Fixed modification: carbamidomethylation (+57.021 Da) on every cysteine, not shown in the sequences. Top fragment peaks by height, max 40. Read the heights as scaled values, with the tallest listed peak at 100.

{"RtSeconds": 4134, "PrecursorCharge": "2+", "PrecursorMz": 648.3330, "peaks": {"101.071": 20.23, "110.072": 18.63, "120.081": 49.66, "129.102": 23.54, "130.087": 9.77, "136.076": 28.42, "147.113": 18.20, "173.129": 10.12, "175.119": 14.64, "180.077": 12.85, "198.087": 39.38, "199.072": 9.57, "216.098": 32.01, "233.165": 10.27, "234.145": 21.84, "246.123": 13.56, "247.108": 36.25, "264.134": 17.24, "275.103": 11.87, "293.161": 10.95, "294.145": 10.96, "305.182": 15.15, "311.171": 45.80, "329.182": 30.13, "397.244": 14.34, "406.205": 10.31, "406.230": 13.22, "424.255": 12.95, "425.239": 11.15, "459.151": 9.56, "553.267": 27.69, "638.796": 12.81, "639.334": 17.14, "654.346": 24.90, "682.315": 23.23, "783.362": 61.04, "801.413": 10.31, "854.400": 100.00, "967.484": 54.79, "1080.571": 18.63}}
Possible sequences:
1. QSIIATEFGSSR, 99%
Mods: none
Elemental formula: C55H90N16O20
Calculated monoisotopic mass: 1294.6517 Da
Error: -0.2 ppm
Explained intensity: 62%
Neutral mass: 1294.651 Da
Annotation: y1 +R 175.119; y4 +GSS 406.205; y5 +F 553.267; y6 +E 682.315; y7 +T 783.362; y8 +A 854.400; y9 +I 967.484; y10 +I 1080.571; b2 +QS 216.098; b3 +I 329.182; b2-H2O 198.087; b2-NH3 199.072; b3-H2O 311.171; b4-H2O 424.255; b4-NH3 425.239; a1 101.071; p-H2O^2+ 639.334; F immonium 120.081

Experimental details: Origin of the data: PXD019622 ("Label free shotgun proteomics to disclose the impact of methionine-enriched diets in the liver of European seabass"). Biological source: Dicentrarchus labrax. Conditions of this sample: material: liver; time: 85 days of feeding. The protease used was trypsin. Spectrometer: Q Exactive.